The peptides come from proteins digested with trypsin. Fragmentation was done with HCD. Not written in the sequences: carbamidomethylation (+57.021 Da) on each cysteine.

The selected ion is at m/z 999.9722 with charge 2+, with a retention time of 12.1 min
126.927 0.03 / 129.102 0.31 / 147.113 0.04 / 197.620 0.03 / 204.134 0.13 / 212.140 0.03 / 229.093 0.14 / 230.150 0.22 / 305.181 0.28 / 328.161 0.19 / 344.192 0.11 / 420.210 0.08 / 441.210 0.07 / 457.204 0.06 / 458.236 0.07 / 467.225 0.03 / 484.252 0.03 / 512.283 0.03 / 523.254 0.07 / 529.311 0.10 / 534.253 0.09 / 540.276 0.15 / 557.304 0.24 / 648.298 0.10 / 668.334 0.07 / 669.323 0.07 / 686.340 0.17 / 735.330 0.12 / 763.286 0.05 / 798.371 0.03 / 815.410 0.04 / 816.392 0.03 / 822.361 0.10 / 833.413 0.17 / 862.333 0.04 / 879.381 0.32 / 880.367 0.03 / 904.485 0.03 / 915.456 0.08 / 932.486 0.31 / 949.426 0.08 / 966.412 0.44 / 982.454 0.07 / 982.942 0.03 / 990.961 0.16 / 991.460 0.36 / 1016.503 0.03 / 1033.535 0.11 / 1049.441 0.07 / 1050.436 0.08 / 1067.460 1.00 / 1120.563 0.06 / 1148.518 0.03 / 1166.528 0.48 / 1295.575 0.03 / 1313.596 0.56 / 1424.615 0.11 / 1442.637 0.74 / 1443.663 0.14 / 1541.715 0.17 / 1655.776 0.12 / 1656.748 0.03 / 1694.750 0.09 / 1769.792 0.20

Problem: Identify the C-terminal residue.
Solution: Lysine, i.e. K.

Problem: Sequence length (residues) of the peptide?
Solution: 19 residues.

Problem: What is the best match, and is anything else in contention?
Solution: TKNNVEFVTSGSSNNDTGK (high, 99%)

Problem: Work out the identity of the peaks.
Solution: 147.113 = y1; 204.134 = y2; 305.181 = y3; 420.210 = y4; 534.253 = y5; 648.298 = y6; 735.330 = y7; 822.361 = y8; 879.381 = y9; 966.412 = y10; 1067.460 = y11; 1166.528 = y12; 1313.596 = y13; 1442.637 = y14; 1541.715 = y15; 1769.792 = y17; 230.150 = b2; 344.192 = b3; 458.236 = b4; 557.304 = b5; 686.340 = b6; 833.413 = b7; 932.486 = b8; 1033.535 = b9; 1120.563 = b10; 1694.750 = b16; 129.102 = y1-H2O; 1049.441 = y11-H2O; 1050.436 = y11-NH3; 1148.518 = y12-H2O; 1295.575 = y13-H2O; 1424.615 = y14-H2O; 212.140 = b2-H2O; 441.210 = b4-NH3; 540.276 = b5-NH3; 668.334 = b6-H2O; 669.323 = b6-NH3; 815.410 = b7-H2O; 816.392 = b7-NH3; 915.456 = b8-NH3; 1016.503 = b9-NH3; 529.311 = a5; 904.485 = a8; 990.961 = precursor-H2O²⁺; 991.460 = precursor-NH3²⁺; 229.093 = int NN; 328.161 = int NNV; 457.204 = int NNVE

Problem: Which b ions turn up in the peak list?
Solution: b2, b3, b4, b5, b6, b7, b8, b9, b10 and b16.

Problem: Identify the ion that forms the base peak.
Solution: You are looking at y11 at m/z 1067.460, which corresponds to the last 11 residues (TSGSSNNDTGK), charge 1+.

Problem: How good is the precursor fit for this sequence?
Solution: From the calculated m/z, 999.9718, an error of +0.4 ppm follows.

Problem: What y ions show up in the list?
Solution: y1, y2, y3, y4, y5, y6, y7, y8, y9, y10, y11, y12, y13, y14, y15 and y17.